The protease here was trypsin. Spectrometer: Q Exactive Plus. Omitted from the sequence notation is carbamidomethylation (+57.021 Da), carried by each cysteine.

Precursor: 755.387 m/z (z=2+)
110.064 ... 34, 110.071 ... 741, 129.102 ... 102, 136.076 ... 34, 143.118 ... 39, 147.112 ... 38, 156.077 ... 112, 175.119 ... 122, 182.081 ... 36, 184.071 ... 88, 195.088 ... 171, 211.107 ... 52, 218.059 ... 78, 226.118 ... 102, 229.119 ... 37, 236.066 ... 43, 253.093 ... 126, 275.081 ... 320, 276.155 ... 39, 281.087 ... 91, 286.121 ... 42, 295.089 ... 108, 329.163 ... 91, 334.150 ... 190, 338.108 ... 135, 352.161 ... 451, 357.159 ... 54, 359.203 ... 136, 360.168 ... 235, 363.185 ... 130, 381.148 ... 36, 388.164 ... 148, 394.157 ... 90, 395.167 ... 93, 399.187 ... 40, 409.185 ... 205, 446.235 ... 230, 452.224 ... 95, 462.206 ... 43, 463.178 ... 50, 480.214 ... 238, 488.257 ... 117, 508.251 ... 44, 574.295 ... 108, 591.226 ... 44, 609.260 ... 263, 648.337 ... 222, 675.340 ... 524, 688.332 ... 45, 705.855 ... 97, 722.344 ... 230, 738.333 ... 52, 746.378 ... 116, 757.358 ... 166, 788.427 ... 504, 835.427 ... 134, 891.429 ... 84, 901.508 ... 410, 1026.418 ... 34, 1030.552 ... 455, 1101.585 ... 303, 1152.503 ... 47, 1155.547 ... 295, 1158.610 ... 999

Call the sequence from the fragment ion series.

The precursor at m/z 755.387 with charge 2+ has a neutral mass of 1508.759 Da.

Series: y; read from: C-terminus; start: water plus a proton (19.018):
y1 175.119: +156.101 = R
y3 359.203: +184.084 = a gap that could be P + S
y4 446.235: +87.032 = S
y5 574.295: +128.060 = Q
y6 675.340: +101.045 = T
y7 788.427: +113.087 = L/I
y8 901.508: +113.081 = L/I
y9 1030.552: +129.044 = E
y10 1101.585: +71.033 = A
y11 1158.610: +57.025 = G
Difference between MH+ and the last y ion: 351.16 = an unassigned stretch

Series: b; read from: N-terminus; start: a proton (1.007):
b? 352.161: +351.154 = an unassigned stretch
b? 409.185: +57.024 = G
b? 480.214: +71.029 = A
b? 609.260: +129.046 = E
b? 722.344: +113.084 = L/I
b? 835.427: +113.083 = L/I

Partial sequence: [351.154]GAELLTQS[184.084]R. Any L could be I.

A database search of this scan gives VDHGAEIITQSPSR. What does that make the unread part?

351.154: VDH, 351.154 by calculation
184.084: PS, 184.085 by calculation
The peptide's calculated mass is 1508.758 Da.

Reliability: near certain
Peak annotations: 1158.610: y11, 110.071: imm. H, 675.340: y6, 788.427: y7, 1030.552: y9, 352.161: b3, 901.508: y8, 1101.585: y10, 609.260: b6, 480.214: b5, 446.235: y4, 722.344: b7, 648.337: y12++, 409.185: b4, 334.150: b3-H2O, 195.088: int(HG), 359.203: y3, 835.427: b8, 253.093: int(DH), 175.119: y1, 746.378: precursor-H2O++, 574.295: y5, 705.855: y13++, 452.224: a5, 395.167: int(HGAE), 462.206: b5-H2O, 381.148: int(DHGA)